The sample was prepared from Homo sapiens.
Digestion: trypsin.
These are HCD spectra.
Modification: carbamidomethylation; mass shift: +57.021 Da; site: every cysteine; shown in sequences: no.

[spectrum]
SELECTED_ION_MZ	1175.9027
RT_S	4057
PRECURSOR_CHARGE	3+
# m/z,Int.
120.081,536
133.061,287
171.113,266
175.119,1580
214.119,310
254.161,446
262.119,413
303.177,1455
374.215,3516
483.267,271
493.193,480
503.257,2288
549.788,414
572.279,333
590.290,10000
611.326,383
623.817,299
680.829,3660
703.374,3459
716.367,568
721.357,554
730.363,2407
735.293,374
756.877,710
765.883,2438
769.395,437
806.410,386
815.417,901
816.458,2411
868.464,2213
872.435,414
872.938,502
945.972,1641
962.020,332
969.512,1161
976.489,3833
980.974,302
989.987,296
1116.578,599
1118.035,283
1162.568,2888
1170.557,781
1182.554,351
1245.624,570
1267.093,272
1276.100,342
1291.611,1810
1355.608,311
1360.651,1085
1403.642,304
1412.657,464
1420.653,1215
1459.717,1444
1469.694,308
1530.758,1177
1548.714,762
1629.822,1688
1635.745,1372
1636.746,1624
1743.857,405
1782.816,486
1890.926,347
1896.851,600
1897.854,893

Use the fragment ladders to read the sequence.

The precursor appears at m/z 1175.9027 with charge 3+; its neutral mass is 3524.686 Da.

Reading the y ions from the C-terminus, with water plus a proton (19.018) as the start:
y1 175.119: +156.101 = R
y2 303.177: +128.058 = Q
y3 374.215: +71.038 = A
y4 503.257: +129.042 = E
y5 590.290: +87.033 = S
y6 703.374: +113.084 = L/I
y7 816.458: +113.084 = L/I
y8 976.489: +160.031 = C(+57.02)
y9 1162.568: +186.079 = W
y10 1291.611: +129.043 = E
y11 1420.653: +129.042 = E
y12 1548.714: +128.061 = Q
y13 1635.745: +87.031 = S
y14 1782.816: +147.071 = F
y15 1896.851: +114.035 = N
Last y -> MH+ (whole peptide): 1628.84 = a stretch that the mass alone does not identify

b series, reading in from the N-terminus, initial value a proton (1.007):
b2 254.161: +253.154 = a mass that would fit P + R
b4 483.267: +229.106 = a mass that would fit Q + T
b5 611.326: +128.059 = Q
b7 769.395: +158.069 = a mass that would fit A + S, or G + T
b8 868.464: +99.069 = V
b9 969.512: +101.048 = T
b10 1116.578: +147.066 = F
b11 1245.624: +129.046 = E
b12 1360.651: +115.027 = D
b13 1459.717: +99.066 = V
b14 1530.758: +71.041 = A
b15 1629.822: +99.064 = V
b16 1743.857: +114.035 = N
b17 1890.926: +147.069 = F

Result: [gap 253.154][gap 229.106]Q[gap 158.069]VTFEDVAVNFSQEEWCLLSEAQR, incomplete where a mass is shown. Mass does not tell L from I, so L stands for either.

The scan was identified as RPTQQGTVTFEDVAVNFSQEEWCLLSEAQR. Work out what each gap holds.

RP accounts for the 253.154 gap (calc. 253.154).
TQ accounts for the 229.106 gap (calc. 229.106).
GT accounts for the 158.069 gap (calc. 158.069).
Its calculated mass is 3524.663 Da, and the precursor gives 3524.686.

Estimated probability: 0.99
Annotated peaks: y1 (175.119) | y2 (303.177) | y3 (374.215) | y4 (503.257) | y5 (590.290) | y6 (703.374) | y7 (816.458) | y8 (976.489) | y9 (1162.568) | y10 (1291.611) | y11 (1420.653) | y12 (1548.714) | y13 (1635.745) | y14 (1782.816) | y15 (1896.851) | b2 (254.161) | b4 (483.267) | b5 (611.326) | b7 (769.395) | b8 (868.464) | b9 (969.512) | b10 (1116.578) | b11 (1245.624) | b12 (1360.651) | b12(2+) (680.829) | b13 (1459.717) | b13(2+) (730.363) | b14 (1530.758) | b14(2+) (765.883) | b15 (1629.822) | b15(2+) (815.417) | b16 (1743.857) | b16(2+) (872.435) | b17 (1890.926) | b17(2+) (945.972) | b20(2+) (1118.035) | b21(2+) (1182.554) | b23(2+) (1355.608) | y5-H2O (572.279) | b10-H2O(2+) (549.788) | b13-H2O(2+) (721.357) | b14-H2O(2+) (756.877) | b15-H2O(2+) (806.410) | b18-NH3(2+) (980.974) | b22-NH3(2+) (1267.093) | internal-VA (171.113) | internal-VN (214.119) | internal-NF (262.119) | internal-TFED (493.193) | imm F (120.081) | b16(2+) 13C (872.938) | y13 13C (1636.746) | y15 13C (1897.854)